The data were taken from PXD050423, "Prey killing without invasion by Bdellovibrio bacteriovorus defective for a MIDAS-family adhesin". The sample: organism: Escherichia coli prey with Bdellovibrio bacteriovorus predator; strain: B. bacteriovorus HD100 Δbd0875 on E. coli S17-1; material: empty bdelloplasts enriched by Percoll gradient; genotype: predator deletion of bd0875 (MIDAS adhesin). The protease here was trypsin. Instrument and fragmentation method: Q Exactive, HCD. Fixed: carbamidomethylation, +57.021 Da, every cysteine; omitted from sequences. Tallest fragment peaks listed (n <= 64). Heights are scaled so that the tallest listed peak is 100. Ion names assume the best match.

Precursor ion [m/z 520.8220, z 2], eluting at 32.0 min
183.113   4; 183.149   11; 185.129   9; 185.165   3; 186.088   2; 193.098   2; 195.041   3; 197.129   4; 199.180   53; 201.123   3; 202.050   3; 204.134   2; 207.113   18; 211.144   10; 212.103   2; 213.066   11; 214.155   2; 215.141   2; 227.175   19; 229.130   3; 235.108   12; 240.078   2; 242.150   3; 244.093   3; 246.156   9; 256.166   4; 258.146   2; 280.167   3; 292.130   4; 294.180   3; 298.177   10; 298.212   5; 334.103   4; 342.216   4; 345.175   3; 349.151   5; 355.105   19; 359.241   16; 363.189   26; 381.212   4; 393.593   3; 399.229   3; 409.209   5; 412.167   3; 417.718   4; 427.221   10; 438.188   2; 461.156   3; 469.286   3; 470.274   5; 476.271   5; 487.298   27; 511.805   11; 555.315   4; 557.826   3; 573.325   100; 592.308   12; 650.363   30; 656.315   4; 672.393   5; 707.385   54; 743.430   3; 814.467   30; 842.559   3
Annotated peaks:
* 363.189 = y3
* 476.271 = y4
* 573.325 = y5
* 672.393 = y6
* 743.430 = y7
* 814.467 = y8
* 227.175 = b2
* 298.212 = b3
* 258.146 = y2-H2O
* 345.175 = y3-H2O
* 555.315 = y5-H2O
* 199.180 = a2
* 183.113 = internal-LS-H2O
* 183.149 = internal-PL-CO
* 185.129 = internal-LA
* 197.129 = internal-VP
* 201.123 = internal-LS
* 211.144 = internal-PL
* 242.150 = internal-AAV
* 256.166 = internal-LAA
* 280.167 = internal-PLS-H2O
* 298.177 = internal-PLS
* 427.221 = internal-PLSE
Peptide matches:
* LLAAVPLSEK (0.99)
Elemental formula: C48H85N11O14 | Monoisotopic mass: 1039.6277 Da | Bonds covered: 6 of 9 | Neutral mass: 1039.629 Da